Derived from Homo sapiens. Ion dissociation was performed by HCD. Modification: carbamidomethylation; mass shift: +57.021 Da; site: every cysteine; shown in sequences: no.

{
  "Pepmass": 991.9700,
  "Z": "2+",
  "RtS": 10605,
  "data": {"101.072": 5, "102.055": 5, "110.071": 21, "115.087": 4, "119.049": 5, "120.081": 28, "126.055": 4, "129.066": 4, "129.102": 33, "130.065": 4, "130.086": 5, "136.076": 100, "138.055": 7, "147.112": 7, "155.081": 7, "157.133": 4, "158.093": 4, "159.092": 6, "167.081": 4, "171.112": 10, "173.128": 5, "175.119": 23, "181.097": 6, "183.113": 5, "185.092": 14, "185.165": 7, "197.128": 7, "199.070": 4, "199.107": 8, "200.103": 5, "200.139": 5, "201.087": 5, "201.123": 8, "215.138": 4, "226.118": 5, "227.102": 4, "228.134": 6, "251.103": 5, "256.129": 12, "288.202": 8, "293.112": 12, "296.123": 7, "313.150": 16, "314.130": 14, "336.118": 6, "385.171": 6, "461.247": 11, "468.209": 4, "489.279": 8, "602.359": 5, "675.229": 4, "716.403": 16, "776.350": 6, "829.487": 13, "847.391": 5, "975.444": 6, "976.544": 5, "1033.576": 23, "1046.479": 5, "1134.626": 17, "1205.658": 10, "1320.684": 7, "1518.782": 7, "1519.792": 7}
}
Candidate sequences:
- GDYEPTDATGFININSLR: 0.90
Molecular formula: C86H131N23O31
Calculated mass: 1981.9381 Da
Mass error: -6.4 ppm
Matched intensity: 58%
Protein's organism: Homo sapiens
Order not shown by the fragments: G1-Y3, P5-T6, N15-S16
Annotation: {"175.12": "y1", "288.20": "y2", "489.28": "y4", "602.36": "y5", "716.40": "y6", "829.49": "y7", "976.54": "y8", "1033.58": "y9", "1134.63": "y10", "1205.66": "y11", "1320.68": "y12", "1518.78": "y14", "336.12": "b3", "158.09": "y1-NH3", "171.11": "int PT-CO", "173.13": "int SL-CO", "181.10": "int PT-H2O", "183.11": "int SL-H2O", "199.11": "int PT", "200.14": "int IN-CO", "201.12": "int SL", "227.10": "int EP", "228.13": "int IN", "293.11": "int YE", "385.17": "int PTDA", "102.06": "Imm-E", "120.08": "Imm-F", "136.08": "Imm-Y", "1519.79": "y14 isotope"}